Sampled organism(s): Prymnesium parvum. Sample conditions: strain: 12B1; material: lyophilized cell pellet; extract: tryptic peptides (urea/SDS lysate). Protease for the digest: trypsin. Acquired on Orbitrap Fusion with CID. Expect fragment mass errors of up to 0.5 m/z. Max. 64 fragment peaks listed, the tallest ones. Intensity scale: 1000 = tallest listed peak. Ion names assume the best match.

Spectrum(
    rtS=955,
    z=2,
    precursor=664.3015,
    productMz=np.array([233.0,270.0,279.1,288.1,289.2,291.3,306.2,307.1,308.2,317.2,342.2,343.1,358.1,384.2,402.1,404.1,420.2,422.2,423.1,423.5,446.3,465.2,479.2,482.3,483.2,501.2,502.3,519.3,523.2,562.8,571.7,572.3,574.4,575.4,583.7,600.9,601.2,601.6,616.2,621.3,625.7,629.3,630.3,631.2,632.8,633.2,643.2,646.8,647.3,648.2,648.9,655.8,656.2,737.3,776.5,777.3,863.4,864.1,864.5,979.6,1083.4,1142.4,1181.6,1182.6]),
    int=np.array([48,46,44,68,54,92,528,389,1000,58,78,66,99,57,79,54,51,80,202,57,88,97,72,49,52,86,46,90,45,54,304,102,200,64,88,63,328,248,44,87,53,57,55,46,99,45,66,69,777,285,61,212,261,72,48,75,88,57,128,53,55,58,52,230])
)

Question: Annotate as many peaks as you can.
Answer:
317.2 y(3)
446.3 y(4)
574.4 y(5)
776.5 y(7)
863.4 y(8)
571.7 y(10)²⁺
465.2 b(4)
1181.6 b(11)
621.3 b(6)-H2O
864.5 b(8)-H2O
656.2 precursor-NH3²⁺
575.4 y(5) iso1

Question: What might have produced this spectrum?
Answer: {"GEYDSSDKEAVK": "99%"}

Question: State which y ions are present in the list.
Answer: y3, y4, y5, y7, y8 and y10.